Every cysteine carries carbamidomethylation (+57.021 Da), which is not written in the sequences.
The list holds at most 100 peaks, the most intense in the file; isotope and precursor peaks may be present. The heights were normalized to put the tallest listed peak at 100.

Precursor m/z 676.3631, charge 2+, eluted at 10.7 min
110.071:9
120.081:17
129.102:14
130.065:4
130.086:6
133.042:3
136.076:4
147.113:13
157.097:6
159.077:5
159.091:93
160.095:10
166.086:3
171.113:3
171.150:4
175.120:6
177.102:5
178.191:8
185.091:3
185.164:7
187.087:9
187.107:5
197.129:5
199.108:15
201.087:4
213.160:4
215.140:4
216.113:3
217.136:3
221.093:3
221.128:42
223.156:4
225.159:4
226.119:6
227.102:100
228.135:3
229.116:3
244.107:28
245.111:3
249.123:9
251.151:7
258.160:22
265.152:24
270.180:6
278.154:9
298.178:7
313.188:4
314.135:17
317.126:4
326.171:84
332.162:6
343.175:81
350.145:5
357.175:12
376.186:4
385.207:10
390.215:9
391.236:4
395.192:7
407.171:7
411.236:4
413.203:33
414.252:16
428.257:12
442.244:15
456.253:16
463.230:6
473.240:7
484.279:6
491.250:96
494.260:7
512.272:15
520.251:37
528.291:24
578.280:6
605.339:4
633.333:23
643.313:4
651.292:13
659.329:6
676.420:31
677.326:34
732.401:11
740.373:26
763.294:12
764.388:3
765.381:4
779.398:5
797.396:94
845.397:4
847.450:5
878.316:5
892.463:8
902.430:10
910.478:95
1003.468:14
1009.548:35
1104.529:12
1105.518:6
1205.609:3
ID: VGWVLGPDHIMK
Probability: 0.99
Chemical formula: C63H98N16O15S | Mass error: -0.1 ppm | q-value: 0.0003 | Measured neutral mass: 1350.712 Da
Annotation: 110.071 immonium H, 129.102 a2, 130.086 y1-NH3, 147.113 y1, 157.097 b2, 159.091 immonium W, 160.095 immonium W 13C, 270.180 internal VLG, 278.154 y2, 343.175 b3, 350.145 internal PDH, 391.236 y3, 442.244 b4, 463.230 internal PDHI, 528.291 y4, 740.373 y6, 797.396 y7, 892.463 y8-H2O, 910.478 y8, 1009.548 y9, 1205.609 b11

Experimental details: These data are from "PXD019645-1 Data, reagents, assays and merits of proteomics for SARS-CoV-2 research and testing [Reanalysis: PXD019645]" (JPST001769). Proteins were cut into peptides with trypsin. Data were collected on Orbitrap Fusion Lumos.